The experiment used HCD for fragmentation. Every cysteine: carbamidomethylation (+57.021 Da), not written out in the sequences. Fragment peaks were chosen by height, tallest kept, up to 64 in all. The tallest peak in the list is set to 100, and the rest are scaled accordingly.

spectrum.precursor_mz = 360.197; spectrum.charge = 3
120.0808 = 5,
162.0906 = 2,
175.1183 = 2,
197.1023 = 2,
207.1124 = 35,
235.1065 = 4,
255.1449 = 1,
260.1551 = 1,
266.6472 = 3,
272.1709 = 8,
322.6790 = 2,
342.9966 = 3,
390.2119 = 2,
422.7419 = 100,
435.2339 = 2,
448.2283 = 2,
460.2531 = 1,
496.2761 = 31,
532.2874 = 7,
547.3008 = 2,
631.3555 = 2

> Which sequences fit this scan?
{"SFGRVPYPR": "99%"}

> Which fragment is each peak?
120.0808 is imm(F), 175.1183 is y_1, 207.1124 is a_2, 235.1065 is b_2, 255.1449 is y_2-NH3, 266.6472 is y_4++, 272.1709 is y_2, 322.6790 is b_6++, 422.7419 is y_7++, 435.2339 is y_3, 448.2283 is b_4, 496.2761 is y_8++, 532.2874 is y_4, 547.3008 is b_5, 631.3555 is y_5

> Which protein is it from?
Tyrosine-protein kinase CSK (CSK, P41240), residues 381 to 389.

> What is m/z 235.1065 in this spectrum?
What appears at m/z 235.1065 is b_2, namely the first 2 residues (SF), charge 1+.